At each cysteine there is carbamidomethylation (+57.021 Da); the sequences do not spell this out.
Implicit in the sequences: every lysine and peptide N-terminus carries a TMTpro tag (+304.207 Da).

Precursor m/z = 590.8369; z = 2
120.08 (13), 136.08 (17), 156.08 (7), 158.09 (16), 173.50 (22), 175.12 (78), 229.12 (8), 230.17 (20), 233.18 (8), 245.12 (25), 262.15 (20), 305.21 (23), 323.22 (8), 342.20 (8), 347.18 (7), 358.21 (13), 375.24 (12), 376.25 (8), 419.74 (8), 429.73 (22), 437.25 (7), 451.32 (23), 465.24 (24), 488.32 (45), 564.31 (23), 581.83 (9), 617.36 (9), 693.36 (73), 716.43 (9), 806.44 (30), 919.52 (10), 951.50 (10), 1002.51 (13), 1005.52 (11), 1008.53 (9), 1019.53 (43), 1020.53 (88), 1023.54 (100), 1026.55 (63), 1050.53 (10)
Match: CVEILSR (0.85); CVELLSR (0.15)
Leucine and isoleucine cannot be told apart here.
Modified residues: only the fixed ones; Chemical formula: C44[13C]7H90N12[15N]2O15S; Calculated monoisotopic mass: 1179.6606 Da; Precursor mass error: -1.2 ppm; Bonds covered: 6 of 6; Stretches of unproven order: none
Assigned peaks for the first candidate: y1 at 175.12; b3 at 693.36; y4 at 488.32; b4 at 806.44; y2-NH3 at 245.12; b1 at 465.24; b2 at 564.31; tag ion at 305.21; y2 at 262.15; y1-NH3 at 158.09; y3-NH3 at 358.21; y3 at 375.24; b5 at 919.52; p-H2O^2 at 581.83; y6 at 716.43; y5 at 617.36; VE internal at 229.12; VEI internal at 342.20; a1 at 437.25

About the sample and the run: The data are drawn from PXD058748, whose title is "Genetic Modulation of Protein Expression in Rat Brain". Biological source: Rattus norvegicus. Experimental condition: material: whole brain. Peptides were generated by digestion with trypsin. Peptides were fragmented with HCD and the spectra were recorded on Orbitrap Fusion.